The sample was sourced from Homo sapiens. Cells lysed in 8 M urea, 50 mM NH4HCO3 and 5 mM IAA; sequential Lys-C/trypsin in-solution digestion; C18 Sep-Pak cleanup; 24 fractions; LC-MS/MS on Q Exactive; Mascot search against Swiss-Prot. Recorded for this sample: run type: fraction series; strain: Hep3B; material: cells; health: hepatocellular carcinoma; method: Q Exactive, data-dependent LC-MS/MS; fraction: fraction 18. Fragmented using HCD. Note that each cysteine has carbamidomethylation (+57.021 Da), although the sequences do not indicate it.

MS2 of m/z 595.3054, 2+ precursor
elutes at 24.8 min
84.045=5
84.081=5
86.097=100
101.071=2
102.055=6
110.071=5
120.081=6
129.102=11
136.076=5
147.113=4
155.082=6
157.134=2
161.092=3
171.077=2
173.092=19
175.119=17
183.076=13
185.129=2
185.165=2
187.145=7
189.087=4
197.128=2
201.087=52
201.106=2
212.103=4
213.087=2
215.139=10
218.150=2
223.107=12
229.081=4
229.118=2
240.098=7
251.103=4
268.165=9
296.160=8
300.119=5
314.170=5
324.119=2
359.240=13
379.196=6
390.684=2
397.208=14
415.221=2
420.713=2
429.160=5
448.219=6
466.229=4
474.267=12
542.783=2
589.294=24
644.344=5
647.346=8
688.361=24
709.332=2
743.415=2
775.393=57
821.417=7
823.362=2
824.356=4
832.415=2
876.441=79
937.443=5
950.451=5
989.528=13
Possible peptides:
1. EAITSVDDAIR [high]
Precursor error: -2.0 ppm | Matched intensity: 76% | Backbone bonds with an ion: 8 of 10 | From protein: Epidermal growth factor receptor kinase substrate 8-like protein 2 (EPS8L2, Q9H6S3) | Residues: 66-76 | Organism: Homo sapiens | Residues the ladder does not order: E1-A2, A9-I10
Fragment ions:
84.045=5 <E-H2O immonium>
84.081=5 <unknown>
86.097=100 <L/I immonium>
101.071=2 <unknown>
102.055=6 <a1>
110.071=5 <unknown>
120.081=6 <unknown>
129.102=11 <unknown>
136.076=5 <unknown>
147.113=4 <unknown>
155.082=6 <unknown>
157.134=2 <int AI-CO>
161.092=3 <int TS-CO>
171.077=2 <int TS-H2O>
173.092=19 <a2>
175.119=17 <y1>
183.076=13 <b2-H2O>
185.129=2 <int AI>
185.165=2 <unknown>
187.145=7 <int IT-CO>
189.087=4 <int TS>
197.128=2 <int IT-H2O>
201.087=52 <b2>
201.106=2 <unknown>
212.103=4 <unknown>
213.087=2 <unknown>
215.139=10 <int IT>
218.150=2 <unknown>
223.107=12 <unknown>
229.081=4 <unknown>
229.118=2 <unknown>
240.098=7 <unknown>
251.103=4 <unknown>
268.165=9 <unknown>
296.160=8 <b3-H2O>
300.119=5 <unknown>
314.170=5 <b3>
324.119=2 <unknown>
359.240=13 <y3>
379.196=6 <y7-H2O++>
390.684=2 <unknown>
397.208=14 <b4-H2O>
415.221=2 <b4>
420.713=2 <unknown>
429.160=5 <unknown>
448.219=6 <unknown>
466.229=4 <unknown>
474.267=12 <y4>
542.783=2 <unknown>
589.294=24 <y5>
644.344=5 <unknown>
647.346=8 <unknown>
688.361=24 <y6>
709.332=2 <unknown>
743.415=2 <unknown>
775.393=57 <y7>
821.417=7 <unknown>
823.362=2 <unknown>
824.356=4 <unknown>
832.415=2 <unknown>
876.441=79 <y8>
937.443=5 <unknown>
950.451=5 <unknown>
989.528=13 <y9>